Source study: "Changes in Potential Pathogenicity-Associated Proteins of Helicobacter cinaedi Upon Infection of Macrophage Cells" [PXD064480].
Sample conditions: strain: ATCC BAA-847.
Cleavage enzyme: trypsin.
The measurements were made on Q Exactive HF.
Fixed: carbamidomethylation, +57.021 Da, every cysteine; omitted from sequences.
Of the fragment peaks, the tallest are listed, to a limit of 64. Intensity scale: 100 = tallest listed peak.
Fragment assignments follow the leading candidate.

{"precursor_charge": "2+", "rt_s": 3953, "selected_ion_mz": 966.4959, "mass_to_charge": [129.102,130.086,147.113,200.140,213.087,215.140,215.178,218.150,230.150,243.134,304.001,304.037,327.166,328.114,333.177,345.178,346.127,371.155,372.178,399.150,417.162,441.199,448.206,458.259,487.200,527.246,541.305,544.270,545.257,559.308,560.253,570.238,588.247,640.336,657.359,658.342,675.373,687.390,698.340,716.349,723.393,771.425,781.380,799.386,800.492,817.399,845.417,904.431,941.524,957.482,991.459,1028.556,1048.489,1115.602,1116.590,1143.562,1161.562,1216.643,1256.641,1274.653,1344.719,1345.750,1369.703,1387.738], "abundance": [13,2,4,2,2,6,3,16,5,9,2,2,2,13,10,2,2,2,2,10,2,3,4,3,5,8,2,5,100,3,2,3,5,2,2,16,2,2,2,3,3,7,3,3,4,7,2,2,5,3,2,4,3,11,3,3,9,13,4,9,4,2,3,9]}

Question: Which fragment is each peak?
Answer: 147.113 y1+ +K, 218.150 y2+ +A, 333.177 y3+ +N[Deamidated], 448.206 y4+ +D, 545.257 y5+ +P, 658.342 y6+ +I, 771.425 y7+ +I, 941.524 y9+ +GI, 1028.556 y10+ +S, 1115.602 y11+ +S, 1216.643 y12+ +T, 1344.719 y13+ +K, 723.393 y14++ +T, 845.417 y16++ +ED, 243.134 b2+ +LE, 372.178 b3+ +E, 487.200 b4+ +D, 588.247 b5+ +T, 716.349 b6+ +K, 817.399 b7+ +T, 904.431 b8+ +S, 991.459 b9+ +S, 1048.489 b10+ +G, 1161.562 b11+ +I, 1274.653 b12+ +I, 1387.738 b13+ +I, 129.102 y1-H2O+, 130.086 y1-NH3+, 200.140 y2-H2O+, 527.246 y5-H2O+, 640.336 y6-H2O+, 570.238 b5-H2O+, 698.340 b6-H2O+, 799.386 b7-H2O+, 1143.562 b11-H2O+, 1256.641 b12-H2O+, 1369.703 b13-H2O+, 215.140 a2+, 560.253 a5+, 957.482 p-H2O++, 213.087 internal-PD, 230.150 internal-TK, 327.166 internal-DTK-H2O, 328.114 internal-PDN[Deamidated], 345.178 internal-DTK, 346.127 internal-EDT, 399.150 internal-PDN[Deamidated]A, 441.199 internal-IPDN[Deamidated]

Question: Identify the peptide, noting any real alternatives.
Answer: LEEDTKTSSGIIIPDN[Deamidated]AK
Reliability: 99%